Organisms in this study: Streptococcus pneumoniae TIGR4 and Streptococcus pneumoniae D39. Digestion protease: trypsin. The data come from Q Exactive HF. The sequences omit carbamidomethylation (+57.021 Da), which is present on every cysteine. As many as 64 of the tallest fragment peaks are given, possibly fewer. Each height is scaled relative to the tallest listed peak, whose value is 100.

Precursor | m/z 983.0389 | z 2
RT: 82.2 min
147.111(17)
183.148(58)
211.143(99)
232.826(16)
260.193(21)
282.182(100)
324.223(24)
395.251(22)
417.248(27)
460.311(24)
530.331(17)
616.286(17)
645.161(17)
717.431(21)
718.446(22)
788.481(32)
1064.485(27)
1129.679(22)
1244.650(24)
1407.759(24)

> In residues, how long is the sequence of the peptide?
Residue count: 18.

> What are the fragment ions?
211.143 → b2
183.148 → a2
788.481 → y8
1064.485 → b9
460.311 → y4
324.223 → b3
1244.650 → y12
1407.759 → y13
1129.679 → y11
260.193 → y2
717.431 → y7
147.111 → y1

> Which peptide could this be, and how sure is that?
IPLAYYDNNIAGTVSLLK
Confidence: confident, 99%